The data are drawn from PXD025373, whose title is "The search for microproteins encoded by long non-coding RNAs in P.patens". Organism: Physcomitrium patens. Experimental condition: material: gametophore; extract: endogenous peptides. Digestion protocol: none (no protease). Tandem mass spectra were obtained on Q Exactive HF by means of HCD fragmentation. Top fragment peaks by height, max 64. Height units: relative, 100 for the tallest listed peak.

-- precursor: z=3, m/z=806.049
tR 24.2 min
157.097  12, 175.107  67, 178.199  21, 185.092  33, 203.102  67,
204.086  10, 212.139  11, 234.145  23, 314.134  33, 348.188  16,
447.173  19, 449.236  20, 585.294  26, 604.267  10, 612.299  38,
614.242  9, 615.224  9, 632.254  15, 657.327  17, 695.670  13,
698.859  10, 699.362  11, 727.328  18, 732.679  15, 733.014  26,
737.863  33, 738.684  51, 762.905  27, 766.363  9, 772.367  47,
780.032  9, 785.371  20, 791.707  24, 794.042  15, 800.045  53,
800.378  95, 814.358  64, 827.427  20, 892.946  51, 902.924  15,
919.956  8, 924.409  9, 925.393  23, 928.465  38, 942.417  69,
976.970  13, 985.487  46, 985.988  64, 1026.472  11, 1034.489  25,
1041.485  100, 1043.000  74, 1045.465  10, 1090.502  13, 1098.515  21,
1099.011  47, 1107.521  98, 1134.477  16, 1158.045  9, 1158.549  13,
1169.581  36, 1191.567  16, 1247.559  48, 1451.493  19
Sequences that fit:
  TTEDNAMEKNIKVQSDYTNSK, probability 99%
Modifications: none
Theoretical neutral mass: 2415.1224 Da
Intensity explained: 87%
Organism: Physcomitrium patens
Precursor neutral mass: 2415.125 Da
Order taken from the database: S20-K21
Peaks accounted for: 175.107 a2, 185.092 b2-H2O, 203.102 b2, 234.145 y2, 314.134 b3-H2O, 348.188 y3, 447.173 b4, 449.236 y4, 585.294 y10++, 612.299 y5, 614.242 b6-H2O, 615.224 b6-NH3, 632.254 b6, 695.670 y18+++, 698.859 y12++, 699.362 y12++ 13C, 727.328 y6, 737.863 b13++, 738.684 y19+++, 762.905 y13++, 772.367 y20+++, 800.045 precursor-H2O+++, 800.378 precursor-NH3+++, 814.358 y7, 827.427 y14++, 892.946 y15++, 902.924 b16++, 919.956 y16-NH3++, 924.409 y8-H2O, 925.393 y8-NH3, 928.465 y16++, 942.417 y8, 976.970 y17-NH3++, 985.487 y17++, 985.988 y17++ 13C, 1026.472 b18-NH3++, 1034.489 y18-NH3++, 1041.485 y9, 1043.000 y18++, 1098.515 y19-H2O++, 1099.011 y19-NH3++, 1107.521 y19++, 1134.477 b10, 1158.045 y20++, 1158.549 y20++ 13C, 1169.581 y10, 1247.559 b11